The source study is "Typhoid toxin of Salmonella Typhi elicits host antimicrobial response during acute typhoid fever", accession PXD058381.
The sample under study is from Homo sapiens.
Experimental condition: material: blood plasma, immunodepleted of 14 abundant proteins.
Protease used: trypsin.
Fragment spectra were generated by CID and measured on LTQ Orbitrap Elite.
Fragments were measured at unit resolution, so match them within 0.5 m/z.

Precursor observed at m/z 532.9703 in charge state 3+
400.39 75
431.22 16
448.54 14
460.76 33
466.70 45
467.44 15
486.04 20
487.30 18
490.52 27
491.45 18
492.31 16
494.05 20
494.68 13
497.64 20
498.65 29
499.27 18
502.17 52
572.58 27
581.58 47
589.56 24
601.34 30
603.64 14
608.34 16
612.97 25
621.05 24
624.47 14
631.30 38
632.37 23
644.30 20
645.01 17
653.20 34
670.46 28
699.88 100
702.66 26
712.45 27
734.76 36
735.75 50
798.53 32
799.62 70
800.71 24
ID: KAHVSFKPTVAQQR 0.99
Calculated monoisotopic mass: 1595.8896 Da; Error: -0.3 ppm; Bond coverage: 10 of 13; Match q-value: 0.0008; From protein: Inter-alpha-trypsin inhibitor heavy chain H2 (ITIH2, P19823); Location: 246-259; Protein's organism: Homo sapiens; Observed mass: 1595.889 Da; Peptide ends: one end was not made by the enzyme
Peak assignments: y3 at 431.22 | b8²⁺ at 448.54 | y12³⁺ at 466.70 | y4 at 502.17 | y10²⁺ at 581.58 | y5 at 601.34 | y11²⁺ at 631.30 | b6 at 670.46 | y12²⁺ at 699.88 | y13²⁺ at 734.76 | b7 at 798.53 | y7 at 799.62 | y7 13C at 800.71